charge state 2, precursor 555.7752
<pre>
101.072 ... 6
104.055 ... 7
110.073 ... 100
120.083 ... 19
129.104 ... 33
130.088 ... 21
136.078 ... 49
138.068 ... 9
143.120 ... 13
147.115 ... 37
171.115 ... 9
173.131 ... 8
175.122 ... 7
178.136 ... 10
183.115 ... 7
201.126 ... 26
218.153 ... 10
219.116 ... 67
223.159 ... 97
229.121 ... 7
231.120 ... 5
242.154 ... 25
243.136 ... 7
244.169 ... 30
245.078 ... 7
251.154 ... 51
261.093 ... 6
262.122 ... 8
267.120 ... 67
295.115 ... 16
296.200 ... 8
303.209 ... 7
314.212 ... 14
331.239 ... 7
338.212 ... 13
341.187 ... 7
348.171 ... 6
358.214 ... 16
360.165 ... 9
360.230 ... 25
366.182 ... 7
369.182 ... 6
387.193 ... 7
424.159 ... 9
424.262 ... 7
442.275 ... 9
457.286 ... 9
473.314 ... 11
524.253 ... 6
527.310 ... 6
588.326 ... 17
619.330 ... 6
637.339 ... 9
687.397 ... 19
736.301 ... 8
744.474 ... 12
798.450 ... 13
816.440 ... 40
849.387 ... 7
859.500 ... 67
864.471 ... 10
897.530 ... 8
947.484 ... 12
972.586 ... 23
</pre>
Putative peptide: YMEVMVNPK
Reliability: 90%
Calculated mass: 1109.5249 Da
Precursor error: +9.8 ppm
Explained intensity: 33%
Bond coverage: 8 of 8
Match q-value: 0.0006
Protein: Phosphoribosylformylglycinamidine synthase subunit PurS (purS, A0A1D2K8G7)
Interpreted peaks: imm. M = 104.055 | y1-H2O = 129.104 | y1-NH3 = 130.088 | imm. Y = 136.078 | y1 = 147.115 | y2 = 244.169 | a2 = 267.120 | b2 = 295.115 | y3-NH3 = 341.187 | y3 = 358.214 | internal MEV = 360.165 | b3 = 424.159 | y4 = 457.286 | y5 = 588.326 | y6 = 687.397 | y7 = 816.440 | y8 = 947.484
Another precursor seems to contribute: HIDASLIGGVK, 2+, precursor 555.33. Ions: b2 = 251.154 | y3 = 303.209 | y4 = 360.230 | b3 = 366.182 | y5 = 473.314 | b5 = 524.253 | b6 = 637.339 | y8 = 744.474 | y9 = 859.500 | b9 = 864.471 | y10 = 972.586

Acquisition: Recorded for this sample: material: bacterial cells; medium: meat simulation medium; time: exponential growth phase. Protease for the digest: trypsin. The instrument was Q Exactive HF-X, and the fragmentation method was HCD.